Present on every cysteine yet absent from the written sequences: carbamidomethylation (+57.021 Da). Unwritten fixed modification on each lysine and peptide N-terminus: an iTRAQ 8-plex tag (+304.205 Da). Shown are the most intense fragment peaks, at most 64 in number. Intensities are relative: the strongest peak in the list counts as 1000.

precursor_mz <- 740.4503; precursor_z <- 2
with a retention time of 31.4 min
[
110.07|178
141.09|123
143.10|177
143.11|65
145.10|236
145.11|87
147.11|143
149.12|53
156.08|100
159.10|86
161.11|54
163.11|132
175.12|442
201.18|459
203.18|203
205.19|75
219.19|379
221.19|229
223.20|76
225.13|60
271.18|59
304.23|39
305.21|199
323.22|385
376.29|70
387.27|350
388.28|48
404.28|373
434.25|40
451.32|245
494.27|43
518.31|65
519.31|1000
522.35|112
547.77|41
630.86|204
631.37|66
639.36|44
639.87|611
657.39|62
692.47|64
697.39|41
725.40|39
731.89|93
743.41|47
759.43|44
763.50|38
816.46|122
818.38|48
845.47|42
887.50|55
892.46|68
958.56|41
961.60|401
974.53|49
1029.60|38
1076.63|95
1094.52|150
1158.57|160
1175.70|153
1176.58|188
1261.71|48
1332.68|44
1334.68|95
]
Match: VDPTAGLAK (prob. 99%)
Mods: only the fixed ones | Elemental formula: C52[13C]14H114N16[15N]2O19 | Theoretical neutral mass: 1478.8918 Da | Precursor error: -3.9 ppm | Intensity explained: 26% | Backbone bonds with an ion: 7 of 8 | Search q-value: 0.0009 | Species: Penaeus vannamei | Stretches of unproven order: P3-T4
Annotation:
[
110.07|178 = ?
141.09|123 = ?
143.10|177 = ?
143.11|65 = ?
145.10|236 = ?
145.11|87 = ?
147.11|143 = ?
149.12|53 = ?
156.08|100 = ?
159.10|86 = ?
161.11|54 = ?
163.11|132 = ?
175.12|442 = ?
201.18|459 = ?
203.18|203 = ?
205.19|75 = ?
219.19|379 = ?
221.19|229 = ?
223.20|76 = ?
225.13|60 = ?
271.18|59 = ?
304.23|39 = ?
305.21|199 = ?
323.22|385 = ?
376.29|70 = a1
387.27|350 = ?
388.28|48 = ?
404.28|373 = b1
434.25|40 = ?
451.32|245 = y1
494.27|43 = ?
518.31|65 = ?
519.31|1000 = b2
522.35|112 = y2
547.77|41 = ?
630.86|204 = ?
631.37|66 = ?
639.36|44 = ?
639.87|611 = ?
657.39|62 = ?
692.47|64 = y4
697.39|41 = ?
725.40|39 = ?
731.89|93 = ?
743.41|47 = ?
759.43|44 = ?
763.50|38 = y5
816.46|122 = ?
818.38|48 = ?
845.47|42 = b6
887.50|55 = ?
892.46|68 = ?
958.56|41 = b7
961.60|401 = y7
974.53|49 = ?
1029.60|38 = b8
1076.63|95 = y8
1094.52|150 = ?
1158.57|160 = ?
1175.70|153 = ?
1176.58|188 = ?
1261.71|48 = ?
1332.68|44 = ?
1334.68|95 = ?
]

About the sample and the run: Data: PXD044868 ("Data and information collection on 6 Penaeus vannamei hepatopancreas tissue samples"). Taxonomy: Penaeus vannamei. Experimental condition: material: hepatopancreas; treatment: white spot syndrome virus infection; time: 12 h post infection. Enzyme: trypsin. The experiment used Q Exactive HF as its mass spectrometer.